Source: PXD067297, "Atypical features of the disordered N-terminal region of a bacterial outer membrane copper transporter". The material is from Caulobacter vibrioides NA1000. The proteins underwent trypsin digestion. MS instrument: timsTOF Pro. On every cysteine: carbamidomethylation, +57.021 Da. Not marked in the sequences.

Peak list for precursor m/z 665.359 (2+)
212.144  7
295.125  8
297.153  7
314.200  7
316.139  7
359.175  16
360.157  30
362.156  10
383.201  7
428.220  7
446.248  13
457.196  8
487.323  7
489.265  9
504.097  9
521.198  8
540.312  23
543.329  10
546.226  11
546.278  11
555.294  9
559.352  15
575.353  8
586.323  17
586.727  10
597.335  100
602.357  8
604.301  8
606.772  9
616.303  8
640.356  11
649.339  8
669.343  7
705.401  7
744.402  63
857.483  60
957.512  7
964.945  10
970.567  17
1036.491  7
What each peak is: {"y6": 540.312, "y7 +G": 597.335, "y8 +F": 744.402, "y9 +L": 857.483, "y10 +I": 970.567, "b3 +MN(+0.98)L": 360.157, "b5 +IL": 586.323, "int(PAAG)": 297.153, "int(LILF)": 487.323}
Plausible peptides:
#1 MN(+0.98)LILFGPPAAGK (strong, 90%)
Modifications: deamidation on N2 | Share of listed intensity explained: 54% | Cleavages seen: 5 of 12 | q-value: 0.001 | Species: Caulobacter vibrioides | Measured neutral mass: 1328.703 Da